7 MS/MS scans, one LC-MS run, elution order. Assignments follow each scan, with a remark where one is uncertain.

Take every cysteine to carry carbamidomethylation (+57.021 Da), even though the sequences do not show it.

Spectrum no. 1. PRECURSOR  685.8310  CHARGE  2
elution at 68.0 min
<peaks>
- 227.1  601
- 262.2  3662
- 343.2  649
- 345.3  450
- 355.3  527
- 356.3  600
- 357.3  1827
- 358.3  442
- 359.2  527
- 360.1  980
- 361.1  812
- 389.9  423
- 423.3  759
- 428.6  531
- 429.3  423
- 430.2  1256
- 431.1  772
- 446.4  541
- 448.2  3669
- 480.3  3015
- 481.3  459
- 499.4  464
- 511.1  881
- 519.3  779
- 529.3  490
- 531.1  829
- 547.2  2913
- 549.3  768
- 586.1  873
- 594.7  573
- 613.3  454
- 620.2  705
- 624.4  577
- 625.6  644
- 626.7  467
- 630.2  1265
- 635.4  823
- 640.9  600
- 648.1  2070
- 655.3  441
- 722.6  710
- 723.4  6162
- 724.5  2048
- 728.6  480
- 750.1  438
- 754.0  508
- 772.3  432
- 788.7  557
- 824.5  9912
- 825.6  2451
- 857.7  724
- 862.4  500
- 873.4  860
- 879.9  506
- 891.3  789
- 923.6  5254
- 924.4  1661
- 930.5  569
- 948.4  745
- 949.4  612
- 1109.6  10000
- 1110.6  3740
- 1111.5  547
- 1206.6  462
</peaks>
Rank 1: SSSPAPAEPVDASR
Confidence in the match: 85%
Other possibilities: n/a
Marked peaks:
<peaks>
- 227.1  601 (?)
- 262.2  3662 (y2 or b3)
- 343.2  649 (?)
- 345.3  450 (?)
- 355.3  527 (?)
- 356.3  600 (?)
- 357.3  1827 (?)
- 358.3  442 (?)
- 359.2  527 (b4)
- 360.1  980 (?)
- 361.1  812 (?)
- 389.9  423 (?)
- 423.3  759 (?)
- 428.6  531 (?)
- 429.3  423 (?)
- 430.2  1256 (b5)
- 431.1  772 (?)
- 446.4  541 (?)
- 448.2  3669 (y4)
- 480.3  3015 (?)
- 481.3  459 (?)
- 499.4  464 (?)
- 511.1  881 (?)
- 519.3  779 (?)
- 529.3  490 (y5-H2O)
- 531.1  829 (?)
- 547.2  2913 (y5)
- 549.3  768 (?)
- 586.1  873 (?)
- 594.7  573 (?)
- 613.3  454 (?)
- 620.2  705 (?)
- 624.4  577 (?)
- 625.6  644 (?)
- 626.7  467 (?)
- 630.2  1265 (?)
- 635.4  823 (?)
- 640.9  600 (?)
- 648.1  2070 (?)
- 655.3  441 (?)
- 722.6  710 (?)
- 723.4  6162 (?)
- 724.5  2048 (?)
- 728.6  480 (?)
- 750.1  438 (?)
- 754.0  508 (?)
- 772.3  432 (?)
- 788.7  557 (?)
- 824.5  9912 (b9)
- 825.6  2451 (b9+i)
- 857.7  724 (?)
- 862.4  500 (?)
- 873.4  860 (?)
- 879.9  506 (?)
- 891.3  789 (?)
- 923.6  5254 (b10)
- 924.4  1661 (?)
- 930.5  569 (?)
- 948.4  745 (?)
- 949.4  612 (?)
- 1109.6  10000 (y11)
- 1110.6  3740 (y11+i)
- 1111.5  547 (?)
- 1206.6  462 (?)
</peaks>

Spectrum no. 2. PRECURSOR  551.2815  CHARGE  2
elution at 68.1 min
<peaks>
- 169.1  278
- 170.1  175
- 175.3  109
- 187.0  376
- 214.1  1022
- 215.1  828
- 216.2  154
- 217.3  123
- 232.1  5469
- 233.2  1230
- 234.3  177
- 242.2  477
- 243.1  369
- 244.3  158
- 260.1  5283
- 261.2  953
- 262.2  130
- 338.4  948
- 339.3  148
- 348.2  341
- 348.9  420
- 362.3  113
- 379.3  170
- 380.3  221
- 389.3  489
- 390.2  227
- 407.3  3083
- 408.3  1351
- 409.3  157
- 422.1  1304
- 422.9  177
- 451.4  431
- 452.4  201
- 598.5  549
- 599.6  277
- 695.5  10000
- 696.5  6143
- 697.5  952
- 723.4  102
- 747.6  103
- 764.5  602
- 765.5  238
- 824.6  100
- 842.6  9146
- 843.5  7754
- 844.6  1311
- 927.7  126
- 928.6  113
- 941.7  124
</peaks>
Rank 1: CVFPFIYR
Confidence in the match: 99%
Other possibilities: n/a
Marked peaks:
<peaks>
- 169.1  278 (?)
- 170.1  175 (?)
- 175.3  109 (?)
- 187.0  376 (?)
- 214.1  1022 (?)
- 215.1  828 (?)
- 216.2  154 (?)
- 217.3  123 (?)
- 232.1  5469 (a2)
- 233.2  1230 (?)
- 234.3  177 (?)
- 242.2  477 (b2-H2O)
- 243.1  369 (?)
- 244.3  158 (?)
- 260.1  5283 (b2)
- 261.2  953 (?)
- 262.2  130 (?)
- 338.4  948 (y2)
- 339.3  148 (?)
- 348.2  341 (y5^2)
- 348.9  420 (?)
- 362.3  113 (?)
- 379.3  170 (?)
- 380.3  221 (?)
- 389.3  489 (b3-H2O)
- 390.2  227 (?)
- 407.3  3083 (b3)
- 408.3  1351 (?)
- 409.3  157 (?)
- 422.1  1304 (y6^2)
- 422.9  177 (?)
- 451.4  431 (y3)
- 452.4  201 (?)
- 598.5  549 (y4)
- 599.6  277 (y4+i)
- 695.5  10000 (y5)
- 696.5  6143 (?)
- 697.5  952 (?)
- 723.4  102 (?)
- 747.6  103 (?)
- 764.5  602 (b6)
- 765.5  238 (b6+i)
- 824.6  100 (?)
- 842.6  9146 (y6)
- 843.5  7754 (?)
- 844.6  1311 (?)
- 927.7  126 (?)
- 928.6  113 (?)
- 941.7  124 (?)
</peaks>

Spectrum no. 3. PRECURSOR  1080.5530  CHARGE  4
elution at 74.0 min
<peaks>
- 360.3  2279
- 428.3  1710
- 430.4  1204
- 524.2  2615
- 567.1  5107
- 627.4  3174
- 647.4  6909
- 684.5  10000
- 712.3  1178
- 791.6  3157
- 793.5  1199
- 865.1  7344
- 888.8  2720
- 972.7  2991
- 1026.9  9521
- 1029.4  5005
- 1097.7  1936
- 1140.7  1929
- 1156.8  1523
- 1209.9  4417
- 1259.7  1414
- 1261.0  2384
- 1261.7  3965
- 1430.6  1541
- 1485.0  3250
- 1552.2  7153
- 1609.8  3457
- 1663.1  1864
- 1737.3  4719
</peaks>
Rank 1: unknown

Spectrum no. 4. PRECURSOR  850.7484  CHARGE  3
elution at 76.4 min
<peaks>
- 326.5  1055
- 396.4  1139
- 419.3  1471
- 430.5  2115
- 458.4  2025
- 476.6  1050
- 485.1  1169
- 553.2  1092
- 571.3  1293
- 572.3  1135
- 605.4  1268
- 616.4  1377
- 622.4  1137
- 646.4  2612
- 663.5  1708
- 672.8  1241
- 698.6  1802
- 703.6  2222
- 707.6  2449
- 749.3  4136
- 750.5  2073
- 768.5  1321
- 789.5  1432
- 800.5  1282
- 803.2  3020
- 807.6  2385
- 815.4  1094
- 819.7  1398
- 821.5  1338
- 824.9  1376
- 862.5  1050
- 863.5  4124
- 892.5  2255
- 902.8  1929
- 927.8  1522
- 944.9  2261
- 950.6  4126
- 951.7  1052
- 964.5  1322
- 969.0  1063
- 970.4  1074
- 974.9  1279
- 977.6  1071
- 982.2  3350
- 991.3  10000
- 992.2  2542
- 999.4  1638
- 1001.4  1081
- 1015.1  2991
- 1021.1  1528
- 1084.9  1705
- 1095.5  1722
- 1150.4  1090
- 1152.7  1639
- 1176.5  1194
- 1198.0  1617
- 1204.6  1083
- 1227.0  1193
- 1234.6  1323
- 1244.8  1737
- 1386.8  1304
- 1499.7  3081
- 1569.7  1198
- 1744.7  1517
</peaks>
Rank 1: no confident match

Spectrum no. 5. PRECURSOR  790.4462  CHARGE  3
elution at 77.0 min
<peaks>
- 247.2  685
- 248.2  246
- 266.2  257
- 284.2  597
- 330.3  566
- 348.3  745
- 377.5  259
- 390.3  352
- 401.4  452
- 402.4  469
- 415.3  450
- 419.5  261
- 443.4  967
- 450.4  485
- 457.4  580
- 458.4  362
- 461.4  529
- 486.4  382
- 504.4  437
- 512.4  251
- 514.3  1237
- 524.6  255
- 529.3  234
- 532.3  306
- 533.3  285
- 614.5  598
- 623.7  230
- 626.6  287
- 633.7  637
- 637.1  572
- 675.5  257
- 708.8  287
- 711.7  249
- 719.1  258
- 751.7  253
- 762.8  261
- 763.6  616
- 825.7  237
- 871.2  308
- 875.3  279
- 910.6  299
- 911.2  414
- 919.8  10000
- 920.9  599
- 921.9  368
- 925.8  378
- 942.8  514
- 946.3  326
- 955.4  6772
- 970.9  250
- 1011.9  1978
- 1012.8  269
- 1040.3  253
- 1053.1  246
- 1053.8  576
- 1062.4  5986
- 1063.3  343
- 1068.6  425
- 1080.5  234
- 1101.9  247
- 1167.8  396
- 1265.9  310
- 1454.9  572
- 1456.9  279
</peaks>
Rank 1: VM(ox)TIAPGLFGTPLLNTLPDKVR
Confidence in the match: 90%
Other possibilities: n/a
Marked peaks:
<peaks>
- 247.2  685 (b2)
- 248.2  246 (?)
- 266.2  257 (?)
- 284.2  597 (?)
- 330.3  566 (b3-H2O)
- 348.3  745 (b3)
- 377.5  259 (?)
- 390.3  352 (?)
- 401.4  452 (?)
- 402.4  469 (y3)
- 415.3  450 (?)
- 419.5  261 (?)
- 443.4  967 (b4-H2O)
- 450.4  485 (?)
- 457.4  580 (?)
- 458.4  362 (?)
- 461.4  529 (b4)
- 486.4  382 (?)
- 504.4  437 (?)
- 512.4  251 (?)
- 514.3  1237 (b5-H2O)
- 524.6  255 (?)
- 529.3  234 (?)
- 532.3  306 (b5)
- 533.3  285 (?)
- 614.5  598 (y5)
- 623.7  230 (?)
- 626.6  287 (?)
- 633.7  637 (y11^2)
- 637.1  572 (?)
- 675.5  257 (?)
- 708.8  287 (?)
- 711.7  249 (?)
- 719.1  258 (?)
- 751.7  253 (?)
- 762.8  261 (?)
- 763.6  616 (?)
- 825.7  237 (?)
- 871.2  308 (y16^2)
- 875.3  279 (?)
- 910.6  299 (?)
- 911.2  414 (?)
- 919.8  10000 (y17^2)
- 920.9  599 (?)
- 921.9  368 (?)
- 925.8  378 (?)
- 942.8  514 (y8)
- 946.3  326 (?)
- 955.4  6772 (y18^2)
- 970.9  250 (?)
- 1011.9  1978 (y19^2)
- 1012.8  269 (?)
- 1040.3  253 (?)
- 1053.1  246 (?)
- 1053.8  576 (?)
- 1062.4  5986 (y20^2)
- 1063.3  343 (?)
- 1068.6  425 (?)
- 1080.5  234 (?)
- 1101.9  247 (?)
- 1167.8  396 (?)
- 1265.9  310 (y11)
- 1454.9  572 (?)
- 1456.9  279 (?)
</peaks>

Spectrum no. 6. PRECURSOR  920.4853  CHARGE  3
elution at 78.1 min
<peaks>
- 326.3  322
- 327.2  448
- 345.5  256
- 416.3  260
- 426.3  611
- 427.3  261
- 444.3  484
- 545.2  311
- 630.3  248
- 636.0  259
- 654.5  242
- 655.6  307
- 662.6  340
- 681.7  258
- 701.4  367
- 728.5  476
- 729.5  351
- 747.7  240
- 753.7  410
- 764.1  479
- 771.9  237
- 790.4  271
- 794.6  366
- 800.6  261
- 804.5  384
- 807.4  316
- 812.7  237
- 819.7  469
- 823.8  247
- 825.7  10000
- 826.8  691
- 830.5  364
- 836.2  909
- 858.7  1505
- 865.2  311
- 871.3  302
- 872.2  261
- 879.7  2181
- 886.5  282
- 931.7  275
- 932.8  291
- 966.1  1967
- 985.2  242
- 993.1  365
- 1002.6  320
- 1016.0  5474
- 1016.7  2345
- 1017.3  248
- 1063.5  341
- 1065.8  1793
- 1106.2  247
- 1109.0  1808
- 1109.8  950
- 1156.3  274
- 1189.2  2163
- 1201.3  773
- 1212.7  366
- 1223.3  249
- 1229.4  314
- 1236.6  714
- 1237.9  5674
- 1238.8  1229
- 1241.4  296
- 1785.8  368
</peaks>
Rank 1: GEVPCSVTTASPLDEATLTELKTVLK
Confidence in the match: 90%
Other possibilities: n/a
Marked peaks:
<peaks>
- 326.3  322 (?)
- 327.2  448 (?)
- 345.5  256 (?)
- 416.3  260 (?)
- 426.3  611 (?)
- 427.3  261 (?)
- 444.3  484 (?)
- 545.2  311 (?)
- 630.3  248 (b6)
- 636.0  259 (?)
- 654.5  242 (?)
- 655.6  307 (?)
- 662.6  340 (?)
- 681.7  258 (?)
- 701.4  367 (?)
- 728.5  476 (?)
- 729.5  351 (?)
- 747.7  240 (?)
- 753.7  410 (?)
- 764.1  479 (?)
- 771.9  237 (?)
- 790.4  271 (?)
- 794.6  366 (?)
- 800.6  261 (?)
- 804.5  384 (?)
- 807.4  316 (?)
- 812.7  237 (?)
- 819.7  469 (?)
- 823.8  247 (?)
- 825.7  10000 (y23^3)
- 826.8  691 (?)
- 830.5  364 (?)
- 836.2  909 (y15^2)
- 858.7  1505 (b17^2 or y24^3)
- 865.2  311 (?)
- 871.3  302 (?)
- 872.2  261 (?)
- 879.7  2181 (y16^2)
- 886.5  282 (?)
- 931.7  275 (y8)
- 932.8  291 (?)
- 966.1  1967 (?)
- 985.2  242 (?)
- 993.1  365 (?)
- 1002.6  320 (b10)
- 1016.0  5474 (y19^2)
- 1016.7  2345 (?)
- 1017.3  248 (?)
- 1063.5  341 (?)
- 1065.8  1793 (y20^2)
- 1106.2  247 (?)
- 1109.0  1808 (y21^2)
- 1109.8  950 (?)
- 1156.3  274 (?)
- 1189.2  2163 (y22^2)
- 1201.3  773 (b23^2)
- 1212.7  366 (?)
- 1223.3  249 (?)
- 1229.4  314 (?)
- 1236.6  714 (?)
- 1237.9  5674 (y23^2)
- 1238.8  1229 (?)
- 1241.4  296 (?)
- 1785.8  368 (?)
</peaks>

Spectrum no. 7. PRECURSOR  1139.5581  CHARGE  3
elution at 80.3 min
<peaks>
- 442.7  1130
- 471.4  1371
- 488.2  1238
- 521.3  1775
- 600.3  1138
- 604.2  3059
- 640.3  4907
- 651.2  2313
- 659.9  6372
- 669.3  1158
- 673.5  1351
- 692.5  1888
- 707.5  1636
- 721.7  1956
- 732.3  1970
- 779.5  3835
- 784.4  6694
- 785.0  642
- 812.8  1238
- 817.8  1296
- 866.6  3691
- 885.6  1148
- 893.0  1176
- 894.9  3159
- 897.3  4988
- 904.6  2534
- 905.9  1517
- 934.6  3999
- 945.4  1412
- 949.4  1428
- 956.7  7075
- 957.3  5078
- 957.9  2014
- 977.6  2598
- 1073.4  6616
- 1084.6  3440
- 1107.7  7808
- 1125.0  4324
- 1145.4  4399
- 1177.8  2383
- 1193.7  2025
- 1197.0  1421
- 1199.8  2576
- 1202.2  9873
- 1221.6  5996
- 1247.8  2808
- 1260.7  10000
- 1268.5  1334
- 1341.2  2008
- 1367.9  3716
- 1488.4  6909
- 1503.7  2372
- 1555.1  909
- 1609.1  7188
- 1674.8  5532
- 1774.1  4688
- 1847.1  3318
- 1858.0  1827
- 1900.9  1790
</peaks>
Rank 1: unidentified

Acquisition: This sample is of Sus scrofa domesticus origin. SDS protein extraction, SDS-PAGE (4-20%) cut into 20 bands, in-gel digestion, C18 zip-tip cleanup; nanoLC (PepMap C18 50 cm, 90 min gradient) on LTQ Orbitrap Velos, positive DDA top-20 CID. Digested with trypsin. The instrument in this experiment was LTQ Orbitrap Velos; ions were fragmented by CID. Fragment tolerance: 0.5 m/z.